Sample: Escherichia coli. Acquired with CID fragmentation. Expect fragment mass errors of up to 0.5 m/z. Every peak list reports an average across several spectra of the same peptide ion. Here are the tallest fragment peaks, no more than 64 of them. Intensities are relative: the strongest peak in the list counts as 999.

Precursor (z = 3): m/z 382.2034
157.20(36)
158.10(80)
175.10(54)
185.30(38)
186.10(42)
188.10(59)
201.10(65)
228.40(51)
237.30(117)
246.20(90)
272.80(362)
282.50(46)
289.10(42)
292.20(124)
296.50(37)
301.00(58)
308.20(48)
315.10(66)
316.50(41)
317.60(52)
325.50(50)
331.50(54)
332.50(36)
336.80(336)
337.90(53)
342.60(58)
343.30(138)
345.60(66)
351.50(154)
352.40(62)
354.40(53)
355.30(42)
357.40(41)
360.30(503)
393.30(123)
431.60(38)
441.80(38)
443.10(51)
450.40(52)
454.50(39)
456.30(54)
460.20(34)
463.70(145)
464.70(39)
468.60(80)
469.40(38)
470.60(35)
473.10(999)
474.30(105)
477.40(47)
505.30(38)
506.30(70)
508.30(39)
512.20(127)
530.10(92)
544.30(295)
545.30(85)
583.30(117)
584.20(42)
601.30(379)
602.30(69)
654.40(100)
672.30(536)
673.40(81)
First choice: AELESAALNAR (prob. 99%)
Modified residues: none
Chemical formula: C47H81N15O18
Calculated mass: 1143.5884 Da
Matched intensity: 69%
Source protein: Phenylalanine--tRNA ligase alpha subunit (pheS, P08312)
Location: 76-86
Fragment annotation:
m/z 175.10: y1+
m/z 201.10: b2+
m/z 237.30: y4++
m/z 246.20: y2+
m/z 272.80: y5++
m/z 292.20: b6-H2O++
m/z 336.80: b7++
m/z 351.50: y7++
m/z 360.30: y3+
m/z 393.30: b8++
m/z 443.10: b4+
m/z 463.70: y9-H2O++
m/z 473.10: y4+ or y9++
m/z 512.20: b5-H2O+
m/z 530.10: b5+
m/z 544.30: y5+
m/z 545.30: y5+ iso1
m/z 583.30: b6-H2O+
m/z 584.20: b6-H2O+ iso1
m/z 601.30: b6+
m/z 602.30: b6+ iso1
m/z 672.30: b7+
m/z 673.40: b7+ iso1